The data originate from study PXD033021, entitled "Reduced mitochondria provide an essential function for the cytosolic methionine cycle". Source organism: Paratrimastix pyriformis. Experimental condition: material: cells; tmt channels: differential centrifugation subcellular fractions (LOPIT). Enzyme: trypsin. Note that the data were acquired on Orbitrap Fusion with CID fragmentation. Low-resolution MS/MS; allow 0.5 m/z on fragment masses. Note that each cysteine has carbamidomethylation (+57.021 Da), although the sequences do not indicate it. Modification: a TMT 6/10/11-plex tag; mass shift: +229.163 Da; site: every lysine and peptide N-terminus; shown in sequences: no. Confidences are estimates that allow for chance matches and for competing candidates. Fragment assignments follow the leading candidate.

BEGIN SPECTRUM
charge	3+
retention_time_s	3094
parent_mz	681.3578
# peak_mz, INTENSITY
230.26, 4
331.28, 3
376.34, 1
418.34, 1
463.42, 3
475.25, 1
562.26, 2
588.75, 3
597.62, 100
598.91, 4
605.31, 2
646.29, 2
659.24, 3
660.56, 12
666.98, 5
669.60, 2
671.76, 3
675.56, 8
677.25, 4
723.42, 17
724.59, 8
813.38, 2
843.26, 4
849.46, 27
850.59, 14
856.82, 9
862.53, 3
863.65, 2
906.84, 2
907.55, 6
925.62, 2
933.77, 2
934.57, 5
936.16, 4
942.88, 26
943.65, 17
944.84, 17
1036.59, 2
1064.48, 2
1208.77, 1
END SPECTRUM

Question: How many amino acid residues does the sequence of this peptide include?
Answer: Length: 15 residues.

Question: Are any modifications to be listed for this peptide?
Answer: Modifications to report: none.

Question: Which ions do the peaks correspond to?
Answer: y1 = 376.34 | y2 = 463.42 | y4 = 723.42 | y8++ = 597.62 | y13++ = 813.38 | y14++ = 856.82 | b1 = 331.28 | b2 = 418.34 | b3 = 475.25 | b4 = 562.26 | b5 = 677.25 | b7 = 849.46 | b9 = 1064.48 | b11++ = 660.56 | y5-NH3 = 862.53 | b5-H2O = 659.24 | prec-H2O+++ = 675.56 | y4 13C = 724.59 | b7 13C = 850.59 | y5-NH3 13C = 863.65

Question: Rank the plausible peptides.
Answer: TSGSDGDSQVRPYSK - near certain, 99%

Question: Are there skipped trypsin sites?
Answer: No missed cleavages.

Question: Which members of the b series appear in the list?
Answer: b1, b2, b3, b4, b5, b7, b9 and b11.